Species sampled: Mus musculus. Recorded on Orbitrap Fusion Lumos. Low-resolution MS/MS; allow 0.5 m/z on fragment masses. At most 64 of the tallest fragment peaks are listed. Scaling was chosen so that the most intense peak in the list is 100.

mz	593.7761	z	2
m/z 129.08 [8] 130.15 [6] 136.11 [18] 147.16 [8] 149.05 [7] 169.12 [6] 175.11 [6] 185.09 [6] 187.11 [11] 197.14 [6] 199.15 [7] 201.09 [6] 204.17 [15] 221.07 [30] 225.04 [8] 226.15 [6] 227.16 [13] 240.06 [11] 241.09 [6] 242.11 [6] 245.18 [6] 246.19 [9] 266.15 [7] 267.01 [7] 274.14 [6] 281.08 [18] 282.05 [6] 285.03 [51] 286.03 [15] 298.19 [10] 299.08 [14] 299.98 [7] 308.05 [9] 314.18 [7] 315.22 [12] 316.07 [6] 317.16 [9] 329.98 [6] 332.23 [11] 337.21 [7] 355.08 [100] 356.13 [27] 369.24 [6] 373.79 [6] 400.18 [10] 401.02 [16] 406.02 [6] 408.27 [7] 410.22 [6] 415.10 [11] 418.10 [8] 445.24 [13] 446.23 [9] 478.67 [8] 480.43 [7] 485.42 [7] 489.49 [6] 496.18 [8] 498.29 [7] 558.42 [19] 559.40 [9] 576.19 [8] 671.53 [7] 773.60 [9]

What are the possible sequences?
S[Phospho]MDTLIELGK
Confidence: very high, 98%
Other candidates: -

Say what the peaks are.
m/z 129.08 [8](y1-H2O+) 130.15 [6](n/a) 136.11 [18](n/a) 147.16 [8](y1+) 149.05 [7](n/a) 169.12 [6](n/a) 175.11 [6](n/a) 185.09 [6](n/a) 187.11 [11](y2-NH3+) 197.14 [6](n/a) 199.15 [7](n/a) 201.09 [6](b2-H3PO4+) 204.17 [15](y2+) 221.07 [30](n/a) 225.04 [8](n/a) 226.15 [6](n/a) 227.16 [13](n/a) 240.06 [11](n/a) 241.09 [6](n/a) 242.11 [6](n/a) 245.18 [6](n/a) 246.19 [9](n/a) 266.15 [7](n/a) 267.01 [7](n/a) 274.14 [6](n/a) 281.08 [18](b2-H2O+) 282.05 [6](n/a) 285.03 [51](n/a) 286.03 [15](n/a) 298.19 [10](n/a) 299.08 [14](b2+) 299.98 [7](n/a) 308.05 [9](n/a) 314.18 [7](n/a) 315.22 [12](n/a) 316.07 [6](n/a) 317.16 [9](y3+) 329.98 [6](n/a) 332.23 [11](n/a) 337.21 [7](n/a) 355.08 [100](n/a) 356.13 [27](n/a) 369.24 [6](n/a) 373.79 [6](n/a) 400.18 [10](n/a) 401.02 [16](n/a) 406.02 [6](n/a) 408.27 [7](n/a) 410.22 [6](n/a) 415.10 [11](n/a) 418.10 [8](n/a) 445.24 [13](n/a) 446.23 [9](n/a) 478.67 [8](n/a) 480.43 [7](n/a) 485.42 [7](n/a) 489.49 [6](n/a) 496.18 [8](n/a) 498.29 [7](n/a) 558.42 [19](n/a) 559.40 [9](n/a) 576.19 [8](n/a) 671.53 [7](n/a) 773.60 [9](y7+)